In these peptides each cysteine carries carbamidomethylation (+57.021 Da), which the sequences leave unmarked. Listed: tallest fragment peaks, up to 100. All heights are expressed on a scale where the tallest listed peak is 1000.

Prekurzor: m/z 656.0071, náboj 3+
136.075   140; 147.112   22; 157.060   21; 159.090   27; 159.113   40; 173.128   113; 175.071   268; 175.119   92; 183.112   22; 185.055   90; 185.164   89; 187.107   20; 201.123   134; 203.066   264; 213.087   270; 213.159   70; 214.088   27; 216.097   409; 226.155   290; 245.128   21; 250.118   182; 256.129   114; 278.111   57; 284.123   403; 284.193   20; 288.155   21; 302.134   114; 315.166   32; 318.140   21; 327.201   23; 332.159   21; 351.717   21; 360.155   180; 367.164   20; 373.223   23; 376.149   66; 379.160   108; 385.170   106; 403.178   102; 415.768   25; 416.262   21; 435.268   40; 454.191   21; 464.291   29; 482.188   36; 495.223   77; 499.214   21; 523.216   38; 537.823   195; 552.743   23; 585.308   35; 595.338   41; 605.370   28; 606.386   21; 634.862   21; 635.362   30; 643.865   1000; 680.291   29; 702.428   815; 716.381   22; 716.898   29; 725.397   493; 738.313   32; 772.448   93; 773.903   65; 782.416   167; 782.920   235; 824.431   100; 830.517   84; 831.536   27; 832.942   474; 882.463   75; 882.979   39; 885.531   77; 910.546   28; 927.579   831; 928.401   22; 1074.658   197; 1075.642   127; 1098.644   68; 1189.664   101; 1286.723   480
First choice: DSVTNYPDFPKPGILFR [99%]
Chemical formula: C92H136N22O26; Precursor error: -0.1 ppm; Share of listed intensity explained: 89%; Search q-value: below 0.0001; Protein: Adenine phosphoribosyltransferase (100118164, A0A7M7HAH9); Location: 12-28; Taxon: Nasonia vitripennis; Precursor neutral mass: 1964.999 Da; Order not shown by the fragments: D1-S2, G13-I14, L15-F16
Annotation: y1 = 175.119, y3 = 435.268, y5 = 605.370, y6 = 702.428, y6²⁺ = 351.717, y7 = 830.517, y7²⁺ = 415.768, y8 = 927.579, y8²⁺ = 464.291, y9 = 1074.658, y9²⁺ = 537.823, y10 = 1189.664, y10²⁺ = 595.338, y11 = 1286.723, y11²⁺ = 643.865, y12²⁺ = 725.397, y13²⁺ = 782.416, y14²⁺ = 832.942, y15²⁺ = 882.463, b2 = 203.066, b3 = 302.134, b4 = 403.178, b6 = 680.291, y8-NH3 = 910.546, y11-H2O²⁺ = 634.862, y11-NH3²⁺ = 635.362, y12-H2O²⁺ = 716.381, y13-NH3²⁺ = 773.903, y14-NH3²⁺ = 824.431, b2-H2O = 185.055, b3-H2O = 284.123, b4-H2O = 385.170, b5-H2O = 499.214, a2 = 175.071, internal SV-CO = 159.113, internal VT-CO = 173.128, internal VT-H2O = 183.112, internal SV = 187.107, internal VT = 201.123, internal PD = 213.087, internal TN = 216.097, internal PK = 226.155, internal FP = 245.128, internal NY-CO = 250.118, internal NY = 278.111, internal SVT = 288.155, internal VTN = 315.166, internal PDF = 360.155, internal FPK = 373.223, internal YPD = 376.149, internal TNY = 379.160, internal YPDF = 523.216, immonium Y = 136.075, internal PD 13C = 214.088, y13²⁺ 13C = 782.920

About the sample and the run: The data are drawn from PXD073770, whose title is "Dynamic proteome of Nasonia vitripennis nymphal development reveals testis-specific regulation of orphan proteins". The specimen is from Nasonia vitripennis. Protease used: trypsin. Analysis was carried out on Q Exactive HF.